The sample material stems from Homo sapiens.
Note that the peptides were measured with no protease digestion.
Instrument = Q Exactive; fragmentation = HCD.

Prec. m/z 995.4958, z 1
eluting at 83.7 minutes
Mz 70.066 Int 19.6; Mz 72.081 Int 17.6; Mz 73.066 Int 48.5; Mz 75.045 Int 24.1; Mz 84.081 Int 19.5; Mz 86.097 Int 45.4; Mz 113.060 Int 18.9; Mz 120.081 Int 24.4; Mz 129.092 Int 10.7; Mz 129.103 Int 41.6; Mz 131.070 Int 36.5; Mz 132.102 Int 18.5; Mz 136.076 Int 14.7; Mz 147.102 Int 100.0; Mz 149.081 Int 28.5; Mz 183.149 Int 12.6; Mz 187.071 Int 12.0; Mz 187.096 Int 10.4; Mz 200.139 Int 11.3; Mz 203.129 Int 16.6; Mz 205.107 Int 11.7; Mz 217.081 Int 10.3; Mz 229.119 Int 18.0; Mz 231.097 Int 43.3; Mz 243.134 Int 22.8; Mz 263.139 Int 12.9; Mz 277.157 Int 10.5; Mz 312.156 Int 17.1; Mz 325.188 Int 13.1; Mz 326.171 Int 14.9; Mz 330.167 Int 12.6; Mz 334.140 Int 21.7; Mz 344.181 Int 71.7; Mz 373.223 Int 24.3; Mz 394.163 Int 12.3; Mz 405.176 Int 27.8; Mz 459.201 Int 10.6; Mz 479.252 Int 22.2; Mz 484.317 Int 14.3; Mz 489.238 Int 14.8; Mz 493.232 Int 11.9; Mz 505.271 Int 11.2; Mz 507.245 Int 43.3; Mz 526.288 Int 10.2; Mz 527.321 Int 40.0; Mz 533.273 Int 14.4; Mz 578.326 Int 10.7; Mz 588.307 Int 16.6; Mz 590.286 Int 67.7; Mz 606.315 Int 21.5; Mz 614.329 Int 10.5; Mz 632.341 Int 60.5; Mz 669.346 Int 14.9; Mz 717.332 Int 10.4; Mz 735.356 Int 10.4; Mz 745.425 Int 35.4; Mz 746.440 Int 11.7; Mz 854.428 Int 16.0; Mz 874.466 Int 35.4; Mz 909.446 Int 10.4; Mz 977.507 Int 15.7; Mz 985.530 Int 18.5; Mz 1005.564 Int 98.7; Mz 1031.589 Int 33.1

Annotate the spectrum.
y1+: 132.102
b2+: 231.097
b3+: 344.181
b4+: 507.245
b5+: 606.315
b6+: 735.356
y2-H2O+: 243.134
b4-H2O+: 489.238
b5-H2O+: 588.307
a4+: 479.252
immonium V: 72.081
immonium L/I: 86.097
immonium Y: 136.076

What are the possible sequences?
TELYVEEL
Chance of being right: 99%

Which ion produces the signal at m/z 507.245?
m/z: 507.245 | Ion: b4+ | Description: the first 4 residues (TELY), charge 1+

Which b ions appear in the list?
b2, b3, b4, b5 and b6.

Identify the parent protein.
Midasin (MDN1, Q9NU22), residues 903 to 910.